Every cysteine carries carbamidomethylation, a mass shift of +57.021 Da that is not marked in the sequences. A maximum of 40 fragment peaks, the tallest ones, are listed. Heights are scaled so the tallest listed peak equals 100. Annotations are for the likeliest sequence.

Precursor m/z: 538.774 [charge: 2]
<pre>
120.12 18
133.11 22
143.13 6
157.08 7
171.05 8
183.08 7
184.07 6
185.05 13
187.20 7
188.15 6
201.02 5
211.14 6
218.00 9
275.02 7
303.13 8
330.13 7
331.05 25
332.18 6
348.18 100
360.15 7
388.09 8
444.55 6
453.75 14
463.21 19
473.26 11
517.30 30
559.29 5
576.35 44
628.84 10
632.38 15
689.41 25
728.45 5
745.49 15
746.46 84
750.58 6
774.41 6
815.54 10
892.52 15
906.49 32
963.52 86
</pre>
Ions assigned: 185.05 is y1 +R[Label:13C(6)15N(4)]; 348.18 is y2 +Y; 463.21 is y3 +D; 576.35 is y4 +L; 689.41 is y5 +L; 746.46 is y6 +G; 906.49 is y7 +C; 453.75 is y7^2; 963.52 is y8 +G; 171.05 is b2 +LG; 331.05 is b3 +C; 388.09 is b4 +G; 892.52 is b8; 330.13 is y2-H2O; 559.29 is y4-NH3; 728.45 is y6-H2O; 143.13 is a2; 303.13 is a3; 360.15 is a4; 473.26 is a5 or y8-H2O^2
Suggested sequence: LGCGLLDYR[Label:13C(6)15N(4)]
Confidence in the match: almost certain
Other candidates: none found
Mods: a heavy SILAC label on R9; Molecular formula: C40[13C]6H75N9[15N]4O14S; Calculated mass: 1075.5360 Da; Explained intensity: 72%; Taxon: Homo sapiens; Observed mass: 1075.533 Da; Residues the ladder does not order: none

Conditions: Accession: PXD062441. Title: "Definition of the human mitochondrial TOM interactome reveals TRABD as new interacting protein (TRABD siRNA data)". This one is from Homo sapiens. Sample details: strain: HEK293 Flp-In T-REx; material: whole cell lysate; medium: SILAC DMEM high glucose with 10% dialyzed FBS; time: 72 h after siRNA transfection; silac mix: TRABD siRNA versus non-targeting siRNA. Cleaved with trypsin. Instrument = Orbitrap Ascend; fragmentation = HCD. Fragments were measured at unit resolution, so match them within 0.5 m/z.